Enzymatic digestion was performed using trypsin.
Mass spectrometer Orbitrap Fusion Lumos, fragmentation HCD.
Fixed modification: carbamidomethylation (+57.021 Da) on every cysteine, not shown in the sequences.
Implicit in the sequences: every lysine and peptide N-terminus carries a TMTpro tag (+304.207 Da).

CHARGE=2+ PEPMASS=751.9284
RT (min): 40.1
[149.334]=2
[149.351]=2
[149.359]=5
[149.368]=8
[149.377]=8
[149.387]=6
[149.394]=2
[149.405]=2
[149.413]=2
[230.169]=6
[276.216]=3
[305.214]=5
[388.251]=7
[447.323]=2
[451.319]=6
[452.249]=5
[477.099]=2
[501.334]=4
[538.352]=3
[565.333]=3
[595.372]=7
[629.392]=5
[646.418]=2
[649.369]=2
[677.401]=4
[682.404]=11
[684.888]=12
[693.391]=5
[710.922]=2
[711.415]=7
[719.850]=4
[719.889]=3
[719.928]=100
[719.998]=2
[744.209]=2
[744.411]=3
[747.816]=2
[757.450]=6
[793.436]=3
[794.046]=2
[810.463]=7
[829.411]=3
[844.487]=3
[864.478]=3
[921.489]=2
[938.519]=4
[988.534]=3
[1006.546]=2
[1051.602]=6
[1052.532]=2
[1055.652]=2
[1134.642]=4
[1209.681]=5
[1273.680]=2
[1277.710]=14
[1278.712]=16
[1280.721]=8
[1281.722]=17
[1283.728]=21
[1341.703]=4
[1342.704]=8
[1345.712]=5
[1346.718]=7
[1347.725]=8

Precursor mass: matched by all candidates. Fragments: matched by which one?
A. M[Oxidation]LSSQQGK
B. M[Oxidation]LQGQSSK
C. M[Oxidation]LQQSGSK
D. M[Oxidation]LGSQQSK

Answer: C
Matches among the b and y ions: 6 for A, 9 for B, 11 for C and 7 for D.

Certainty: secure
Fragment assignments: precursor-CH4SO^2 at 719.93 | y4 at 682.40 | y5 at 810.46 | y3 at 595.37 | b4-CH4SO at 757.45 | y7 at 1051.60 | y1 at 451.32 | b3 at 693.39 | tag ion at 305.21 | b3-CH4SO at 629.39 | b1 at 452.25 | y6 at 938.52 | b2-CH4SO at 501.33 | b7-CH4SO at 988.53 | b2 at 565.33 | y2 at 538.35 | y5-NH3 at 793.44 | b5-CH4SO at 844.49 | y6-NH3 at 921.49 | b7 at 1052.53